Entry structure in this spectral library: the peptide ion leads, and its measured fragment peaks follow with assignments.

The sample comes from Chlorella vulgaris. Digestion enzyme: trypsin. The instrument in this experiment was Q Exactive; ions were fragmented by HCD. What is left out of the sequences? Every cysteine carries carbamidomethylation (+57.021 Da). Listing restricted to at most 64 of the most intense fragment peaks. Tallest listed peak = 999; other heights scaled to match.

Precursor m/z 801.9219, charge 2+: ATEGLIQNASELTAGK
101.071[397] = imm Q
102.055[471] = imm E
112.050[235]
120.081[505]
129.102[539] = y1-H2O
130.086[233] = y1-NH3
136.076[263]
141.102[123]
143.118[423] = int GL-CO
145.097[445] = a2
147.113[336] = y1
155.081[592] = b2-H2O
161.092[125]
169.133[253]
171.112[403] = int GL
173.092[664] = b2
175.119[398]
186.087[132] = int NA
186.124[129] = y2-H2O
187.071[427] = int EG
197.128[116]
201.085[206]
202.118[246]
204.134[530] = y2
212.103[263] = int TAG-H2O
213.087[235] = int TE-H2O
230.113[535] = int TAG
231.096[205] = int TE
234.124[200]
242.149[120] = int IQ
258.107[121]
275.170[532] = y3
284.124[434] = b3-H2O
288.119[328] = int TEG
300.156[485] = int EGL
341.145[320] = b4-H2O
343.196[207] = int LTAG
359.156[574] = b4
376.219[647] = y4
412.217[126]
426.234[117]
427.221[241]
444.246[585] = a5
454.231[748] = b5-H2O
472.242[559] = b5
489.302[380] = y5
567.316[131] = b6-H2O
585.329[127] = b6
618.342[129] = y6
705.376[355] = y7
714.338[127]
718.346[244]
776.409[341] = y8
780.359[118]
797.390[124]
813.404[144]
890.456[852] = y9
891.446[392]
1001.490[789] = y10-NH3
1002.477[304]
1018.517[999] = y10
1106.527[234]
1131.599[883] = y11
1301.696[232] = y13
Reliability: 0.99

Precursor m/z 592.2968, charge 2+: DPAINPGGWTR
101.071[83]
102.055[105]
110.072[64]
112.051[73]
120.081[253]
129.066[54]
129.102[186]
130.086[69]
136.062[44]
136.075[128]
141.102[70]
143.118[999]
147.113[126]
157.134[40]
159.077[45]
169.097[90]
169.134[46]
173.129[38]
175.119[152] = y1
183.112[53]
183.149[43]
185.092[113] = a2
186.123[40]
187.107[126]
188.139[105]
197.128[81]
200.139[66]
201.123[74]
212.103[37] = int PGG
213.087[210] = b2
215.138[102]
225.122[48]
228.134[49]
240.134[45]
242.113[64]
246.156[86]
251.068[52]
254.150[56]
256.202[493]
266.113[62] = b3-H2O
284.124[437] = b3
284.196[152]
299.171[174] = int AIN
342.189[71]
355.069[47]
397.206[36] = b4
397.281[37]
432.248[49]
478.774[42]
617.323[41]
656.315[37] = y6-NH3
673.341[338] = y6
711.327[41]
718.372[92]
770.362[38] = y7-NH3
787.384[318] = y7
789.404[191]
810.388[40]
845.464[41]
900.463[89] = y8
901.481[58]
902.493[317]
971.506[79] = y9
1015.586[66]
Reliability: 0.99

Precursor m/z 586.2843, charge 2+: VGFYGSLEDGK
101.071[233]
102.055[167] = imm E
110.071[209]
112.051[70]
115.087[86]
120.081[999] = imm F
127.087[74]
129.066[105]
129.102[410] = a2
130.050[65]
130.087[143] = y1-NH3
131.082[67]
131.118[66]
136.062[79]
136.076[315] = imm Y
143.118[460]
147.113[171] = y1
155.082[74]
157.097[74] = b2
157.134[185]
159.076[102]
169.097[88]
171.113[235]
171.149[185]
172.107[122]
173.092[102]
173.128[92]
175.119[391]
183.113[70]
184.073[70]
185.128[211]
187.071[72]
191.118[70]
199.108[358]
200.103[131]
201.123[89]
204.134[141] = y2
212.103[88]
242.150[92]
244.093[95]
251.067[143]
283.143[131]
284.197[70]
286.139[213]
300.155[98]
319.161[90] = y3
361.183[78]
490.224[115]
505.199[66]
506.202[76]
573.261[103]
631.332[79]
637.260[71]
702.301[104]
705.343[212] = y7
763.371[84]
787.411[95]
788.409[96]
802.361[68]
868.405[145] = y8
889.376[74]
974.515[79]
990.430[119]
1072.486[77] = y10
Reliability: 0.99

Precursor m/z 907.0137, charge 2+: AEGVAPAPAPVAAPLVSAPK
115.086[123] = int AA-CO
129.102[290] = y1-H2O
141.102[420] = int AP-CO
143.081[202] = int AA
157.097[121] = int GV
169.097[841] = int AP
169.133[213] = int PV-CO
173.092[115] = a2
187.071[104] = int EG
197.128[254] = int PV
201.087[362] = b2
228.134[181] = int GVA
240.134[422] = int APA
244.165[341] = y2
258.108[651] = b3
266.149[270] = int PAP
268.129[128] = int EGV-H2O
268.165[179] = int VAP
272.124[82]
284.123[98]
286.138[131] = int EGV
299.171[121]
309.190[115]
311.171[176]
312.150[99]
329.144[292]
329.182[527] = a4
337.187[503] = int APAP
339.165[176] = b4-H2O
339.202[200] = int VAPA
357.176[415] = b4
365.218[182] = int PAPV
369.175[119]
383.191[281]
400.219[424] = a5
402.233[175] = y4
408.221[128]
428.213[277] = b5
436.256[156] = int PAPVA
454.229[132]
468.281[86] = y10-NH3^2
507.295[313] = int PAPVAA
525.324[846] = y11^2
560.839[79] = y12^2
568.308[142] = a7
596.303[167] = b7
604.344[103]
609.366[355] = y13^2
648.411[98]
675.384[163]
693.414[232] = y15^2
711.438[659] = y7
728.928[197] = y16^2
782.474[251] = y8
816.493[106]
853.513[457] = y9
952.579[81] = y10
1049.634[955] = y11
1120.670[135] = y12
1142.642[95]
1217.724[999] = y13
1288.766[150] = y14
1385.814[895] = y15
1456.851[115] = y16
Reliability: 0.99

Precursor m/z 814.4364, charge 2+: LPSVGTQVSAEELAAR
101.071[310] = imm Q
102.055[91] = imm E
112.051[229]
120.081[827]
129.066[88]
129.102[451]
130.086[116]
136.062[89]
136.076[446]
141.103[177]
145.097[94]
147.113[277]
155.081[203]
159.076[107] = int GT
167.081[215] = int PS-H2O
169.097[118]
173.092[93]
175.119[536] = y1
178.049[127]
183.150[483] = a2
185.092[397] = int PS
204.134[99]
211.143[532] = b2
212.103[121]
226.118[109]
235.108[96]
240.097[93]
244.093[248]
251.067[121]
263.103[385]
266.151[96] = int PSV-H2O
269.125[83]
280.165[114] = b3-H2O
283.141[99]
284.160[287] = int PSV
298.175[387] = b3
346.139[83]
357.177[115]
369.250[263]
379.233[94] = b4-H2O
430.275[210] = y4
449.130[86]
550.296[97]
596.349[102]
683.355[88]
748.891[89] = y15-H2O^2
757.899[594] = y15^2
805.426[92] = p-H2O^2
846.428[991] = y8
905.441[91]
943.484[89]
945.494[523] = y9
971.477[90]
1007.474[108]
1050.557[107]
1073.553[469] = y10
1074.541[115]
1107.578[351]
1174.592[331] = y11
1231.623[999] = y12
1233.609[216]
1274.583[195]
1330.682[274] = y13
1417.731[572] = y14
Reliability: 0.99